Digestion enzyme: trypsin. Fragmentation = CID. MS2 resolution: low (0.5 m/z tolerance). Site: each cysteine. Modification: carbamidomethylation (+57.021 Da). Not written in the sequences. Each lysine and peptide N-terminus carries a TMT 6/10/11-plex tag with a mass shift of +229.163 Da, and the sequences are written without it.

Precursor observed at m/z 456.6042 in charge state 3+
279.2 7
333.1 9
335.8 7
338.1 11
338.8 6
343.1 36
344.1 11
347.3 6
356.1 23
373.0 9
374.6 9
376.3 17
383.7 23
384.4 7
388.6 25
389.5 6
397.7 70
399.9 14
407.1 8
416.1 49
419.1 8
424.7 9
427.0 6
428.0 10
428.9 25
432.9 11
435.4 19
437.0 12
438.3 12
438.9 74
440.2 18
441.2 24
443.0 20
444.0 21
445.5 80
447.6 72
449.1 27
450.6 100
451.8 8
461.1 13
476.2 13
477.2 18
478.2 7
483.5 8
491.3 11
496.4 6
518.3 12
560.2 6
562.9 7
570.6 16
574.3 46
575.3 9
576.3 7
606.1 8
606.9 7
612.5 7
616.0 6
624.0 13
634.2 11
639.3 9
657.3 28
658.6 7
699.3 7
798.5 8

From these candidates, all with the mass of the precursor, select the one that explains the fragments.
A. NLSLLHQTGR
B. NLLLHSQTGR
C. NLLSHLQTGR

Option C: NLLSHLQTGR. Matched ions (b and y): 6 for A, 8 for B and 11 for C.

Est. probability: 0.95
Annotation: 333.1 (y3) | 356.1 (y6^2) | 397.7 (b5^2) | 399.9 (y7^2) | 450.6 (p-H2O^3) | 461.1 (y4) | 518.3 (b7^2) | 574.3 (y5) | 575.3 (y5 M+1) | 639.3 (b4-H2O) | 657.3 (b4) | 798.5 (y7)